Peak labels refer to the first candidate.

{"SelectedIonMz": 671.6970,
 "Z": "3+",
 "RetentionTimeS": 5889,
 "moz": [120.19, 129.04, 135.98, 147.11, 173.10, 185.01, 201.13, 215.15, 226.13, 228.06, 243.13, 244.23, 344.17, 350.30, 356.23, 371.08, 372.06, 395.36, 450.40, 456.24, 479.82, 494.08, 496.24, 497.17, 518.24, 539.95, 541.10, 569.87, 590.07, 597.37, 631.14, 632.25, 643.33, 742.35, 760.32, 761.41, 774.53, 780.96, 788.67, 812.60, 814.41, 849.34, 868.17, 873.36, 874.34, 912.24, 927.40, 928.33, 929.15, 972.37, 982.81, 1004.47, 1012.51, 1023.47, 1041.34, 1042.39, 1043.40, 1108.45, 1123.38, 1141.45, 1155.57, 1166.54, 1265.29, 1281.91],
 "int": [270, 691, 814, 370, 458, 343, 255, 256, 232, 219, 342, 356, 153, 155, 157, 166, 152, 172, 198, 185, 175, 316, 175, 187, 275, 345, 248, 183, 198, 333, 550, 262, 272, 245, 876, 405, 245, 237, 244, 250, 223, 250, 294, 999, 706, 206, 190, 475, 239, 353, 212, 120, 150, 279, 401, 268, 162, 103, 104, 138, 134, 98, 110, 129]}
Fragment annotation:
  147.11 y1 +K
  518.24 y4 +EEL
  631.14 y5 +L
  760.32 y6 +E
  873.36 y7 +L
  972.37 y8 +V
  814.41 y14++
  643.33 b5
  928.33 b8 +VDA
  1041.34 b9 +L
  129.04 y1-H2O
  371.08 y3-H2O
  569.87 y10-H2O++
  496.24 b4-H2O
  497.17 b4-NH3
  1023.47 b9-H2O
  742.35 b6 or y6-H2O
  632.25 y5 isotope
  761.41 y6 isotope
  874.34 y7 isotope
  929.15 b8 isotope
  1042.39 b9 isotope
Sequence: EKQQEVDALVLELEELK
Confidence: 0.99
Calculated mass: 2012.0678 Da | Explained intensity: 47% | Bonds covered: 9 of 16 | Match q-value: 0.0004 | Measured neutral mass: 2012.069 Da

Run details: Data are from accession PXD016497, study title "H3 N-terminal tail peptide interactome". The sample was sourced from Xenopus laevis. Sample details: material: egg extract; extract: biotinylated H3.3 N-terminal tail peptide pull-down, streptavidin beads. The proteins underwent trypsin digestion. Data were collected with HCD fragmentation on Orbitrap Fusion. Fragment m/z values are accurate only to about 0.5.